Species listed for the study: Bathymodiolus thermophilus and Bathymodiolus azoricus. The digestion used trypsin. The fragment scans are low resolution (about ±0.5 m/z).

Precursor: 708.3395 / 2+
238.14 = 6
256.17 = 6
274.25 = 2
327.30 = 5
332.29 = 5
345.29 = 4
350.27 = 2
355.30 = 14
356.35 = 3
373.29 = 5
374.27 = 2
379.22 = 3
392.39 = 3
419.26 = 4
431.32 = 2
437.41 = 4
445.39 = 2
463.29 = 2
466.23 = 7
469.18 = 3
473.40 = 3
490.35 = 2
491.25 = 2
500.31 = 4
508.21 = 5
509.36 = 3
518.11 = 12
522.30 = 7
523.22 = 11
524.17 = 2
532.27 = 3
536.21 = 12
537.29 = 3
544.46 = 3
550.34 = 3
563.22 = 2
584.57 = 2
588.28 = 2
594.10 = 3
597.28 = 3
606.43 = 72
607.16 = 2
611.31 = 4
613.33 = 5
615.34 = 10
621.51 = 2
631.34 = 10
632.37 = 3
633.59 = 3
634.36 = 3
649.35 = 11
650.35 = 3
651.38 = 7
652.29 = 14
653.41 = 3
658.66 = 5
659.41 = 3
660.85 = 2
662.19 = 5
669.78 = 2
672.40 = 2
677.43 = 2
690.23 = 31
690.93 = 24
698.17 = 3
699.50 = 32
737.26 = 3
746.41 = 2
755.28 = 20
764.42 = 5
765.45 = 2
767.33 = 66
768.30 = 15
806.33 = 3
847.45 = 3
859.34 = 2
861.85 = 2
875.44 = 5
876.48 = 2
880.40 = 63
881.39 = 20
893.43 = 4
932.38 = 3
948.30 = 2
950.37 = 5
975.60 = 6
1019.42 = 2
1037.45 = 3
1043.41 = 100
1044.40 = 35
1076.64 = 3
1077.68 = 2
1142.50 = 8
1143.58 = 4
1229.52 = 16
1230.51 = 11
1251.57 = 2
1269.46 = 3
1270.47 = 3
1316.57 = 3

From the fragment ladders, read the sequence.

With a charge of 2+, the precursor at m/z 708.3395 amounts to 1414.664 Da as a neutral molecule.

The y series is read from the C-terminus and starts from water plus a proton (19.018):
y? 379.22: +360.20 = an open gap
y? 466.23: +87.01 = S
y? 523.22: +56.99 = G
y? 652.29: +129.07 = E
y? 767.33: +115.04 = D
y? 880.40: +113.07 = L/I
y? 1043.41: +163.01 = Y
y? 1142.50: +99.09 = V
y? 1229.52: +87.02 = S
y? 1316.57: +87.05 = S
From the end of the y ladder to the whole peptide (MH+): 99.10 = V

In the b series, reading runs from the N-terminus and begins at a proton (1.007):
b? 274.25: +273.24 = a gap that fits S + W (order open)
b? 373.29: +99.04 = V
b? 536.21: +162.92 = Y
b? 649.35: +113.14 = L/I
b? 764.42: +115.07 = D
b? 893.43: +129.01 = E
b? 950.37: +56.94 = G
b? 1037.45: +87.08 = S
b? 1269.46: +232.01 = a gap that fits C + E, or M + T (order open)
Beyond the last b ion, up to the whole peptide (MH+, less water): 128.20 = K/Q

Putting the steps together: VSSVYLDEGS{232.01}(K/Q). This is not a full sequence. Read L as L or I.

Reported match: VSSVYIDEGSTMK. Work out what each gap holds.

232.01: TM, 232.088 by calculation
Its calculated mass is 1414.665 Da, and the precursor gives 1414.664.

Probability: 99%
Identified fragments: y(3) (379.22); y(4) (466.23); y(5) (523.22); y(6) (652.29); y(7) (767.33); y(8) (880.40); y(9) (1043.41); y(10) (1142.50); y(11) (1229.52); y(11)++ (615.34); y(12) (1316.57); b(3) (274.25); b(4) (373.29); b(5) (536.21); b(6) (649.35); b(7) (764.42); b(8) (893.43); b(9) (950.37); b(10) (1037.45); b(12) (1269.46); y(11)-H2O++ (606.43); b(3)-H2O (256.17); b(4)-H2O (355.30); b(5)-H2O (518.11); b(6)-H2O (631.34); b(7)-H2O (746.41); b(8)-H2O (875.44); b(9)-H2O (932.38); b(10)-H2O (1019.42); b(12)-H2O (1251.57); a(5) (508.21); precursor-H2O++ (699.50); b(4)-H2O 13C (356.35); y(5) 13C (524.17); b(5) 13C (537.29); b(6)-H2O 13C (632.37); b(6) 13C (650.35); y(6) 13C (653.41); b(7) 13C (765.45); y(7) 13C (768.30); b(8)-H2O 13C (876.48); y(8) 13C (881.39); y(9) 13C (1044.40); y(10) 13C (1143.58); y(11) 13C (1230.51); b(12) 13C (1270.47)